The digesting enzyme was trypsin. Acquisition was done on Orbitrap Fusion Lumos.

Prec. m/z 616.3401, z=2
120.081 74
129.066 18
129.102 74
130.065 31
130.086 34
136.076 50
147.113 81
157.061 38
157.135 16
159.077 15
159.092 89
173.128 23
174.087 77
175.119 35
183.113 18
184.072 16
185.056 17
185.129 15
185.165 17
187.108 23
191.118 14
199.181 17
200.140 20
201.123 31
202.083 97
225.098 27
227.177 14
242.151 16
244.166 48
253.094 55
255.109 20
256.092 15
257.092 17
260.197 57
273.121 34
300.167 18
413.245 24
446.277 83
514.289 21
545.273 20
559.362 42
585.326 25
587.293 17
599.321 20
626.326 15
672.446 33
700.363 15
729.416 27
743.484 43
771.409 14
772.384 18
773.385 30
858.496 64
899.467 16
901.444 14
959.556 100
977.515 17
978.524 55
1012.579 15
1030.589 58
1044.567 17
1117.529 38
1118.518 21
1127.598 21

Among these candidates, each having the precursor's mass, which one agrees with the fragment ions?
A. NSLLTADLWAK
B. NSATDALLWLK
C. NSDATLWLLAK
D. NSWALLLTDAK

Best fit: B
A count of matched b and y ions gives 3 for A, 10 for B, 5 for C and 3 for D.

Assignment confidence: 0.99
Fragment ions:
147.113,y1
260.197,y2
446.277,y3
559.362,y4
672.446,y5
743.484,y6
959.556,y8
1030.589,y9
202.083,b2
273.121,b3
129.102,y1-H2O
130.086,y1-NH3
1012.579,y9-H2O
184.072,b2-H2O
185.056,b2-NH3
255.109,b3-H2O
256.092,b3-NH3
174.087,a2
157.135,internal AL-CO
159.077,internal SA
185.129,internal AL
199.181,internal LL-CO
227.177,internal LL
159.092,immonium W